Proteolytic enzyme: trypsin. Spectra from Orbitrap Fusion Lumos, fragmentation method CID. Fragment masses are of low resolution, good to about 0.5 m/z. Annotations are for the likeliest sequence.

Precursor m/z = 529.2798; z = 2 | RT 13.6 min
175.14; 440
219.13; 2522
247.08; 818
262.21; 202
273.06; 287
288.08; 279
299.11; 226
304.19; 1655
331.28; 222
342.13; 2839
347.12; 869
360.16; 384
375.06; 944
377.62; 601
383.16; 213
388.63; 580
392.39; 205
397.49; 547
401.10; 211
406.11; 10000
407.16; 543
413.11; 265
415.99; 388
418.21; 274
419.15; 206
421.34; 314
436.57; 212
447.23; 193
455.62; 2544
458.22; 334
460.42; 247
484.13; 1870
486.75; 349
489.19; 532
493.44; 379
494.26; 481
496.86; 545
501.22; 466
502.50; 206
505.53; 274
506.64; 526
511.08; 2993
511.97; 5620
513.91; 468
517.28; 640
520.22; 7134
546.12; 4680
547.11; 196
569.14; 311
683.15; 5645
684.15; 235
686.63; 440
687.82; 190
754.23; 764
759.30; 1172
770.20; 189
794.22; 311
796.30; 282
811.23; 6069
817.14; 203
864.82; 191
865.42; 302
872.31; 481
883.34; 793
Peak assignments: [(288.08, "y2 +IR"), (489.19, "y4 +NS"), (546.12, "y5 +G"), (754.23, "y7 +AH"), (811.23, "y8 +G"), (406.11, "y8^2"), (455.62, "y9^2 +V"), (247.08, "b2 +FV"), (304.19, "b3 +G"), (511.97, "b5 +AH"), (569.14, "b6 +G"), (770.20, "b8 +NS"), (883.34, "b9 +I"), (794.22, "y8-NH3"), (219.13, "a2"), (347.12, "a4"), (484.13, "a5"), (342.13, "y6^2 or b7^2"), (375.06, "b4 or y3"), (683.15, "y6 or b7"), (520.22, "precursor-H2O^2"), (547.11, "y5+i")]
What it could be: {"FVGAHGNSIR": "99%"}
PTMs: none | Molecular formula: C46H72N16O13 | Calculated monoisotopic mass: 1056.5465 Da | Bond coverage: 7 of 9 | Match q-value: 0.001 | Observed mass: 1056.545 Da | Specificity: one end was not made by the enzyme | Order taken from the database: A4-H5, N7-S8